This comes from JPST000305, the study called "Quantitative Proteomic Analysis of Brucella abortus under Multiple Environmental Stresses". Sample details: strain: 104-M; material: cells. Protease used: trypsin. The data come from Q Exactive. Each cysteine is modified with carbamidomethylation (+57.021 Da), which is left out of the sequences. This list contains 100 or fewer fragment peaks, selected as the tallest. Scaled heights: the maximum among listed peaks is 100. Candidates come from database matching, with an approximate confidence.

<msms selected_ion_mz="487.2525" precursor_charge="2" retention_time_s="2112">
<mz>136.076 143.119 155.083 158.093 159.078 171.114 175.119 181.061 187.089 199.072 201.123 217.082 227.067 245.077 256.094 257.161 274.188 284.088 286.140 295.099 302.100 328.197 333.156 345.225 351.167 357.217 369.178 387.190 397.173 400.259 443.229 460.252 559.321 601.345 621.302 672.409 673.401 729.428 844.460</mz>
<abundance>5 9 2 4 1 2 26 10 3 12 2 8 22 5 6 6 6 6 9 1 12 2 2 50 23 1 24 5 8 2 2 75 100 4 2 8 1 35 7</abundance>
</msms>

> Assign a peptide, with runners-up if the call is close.
EDGLVDAVR
Posterior probability: 99%

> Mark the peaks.
175.119: y1 | 274.188: y2 | 345.225: y3 | 460.252: y4 | 559.321: y5 | 672.409: y6 | 729.428: y7 | 844.460: y8 | 245.077: b2 | 302.100: b3 | 158.093: y1-NH3 | 257.161: y2-NH3 | 328.197: y3-NH3 | 443.229: y4-NH3 | 227.067: b2-H2O | 284.088: b3-H2O | 397.173: b4-H2O | 217.082: a2 | 143.119: int GL-CO | 171.114: int GL | 286.140: int DGL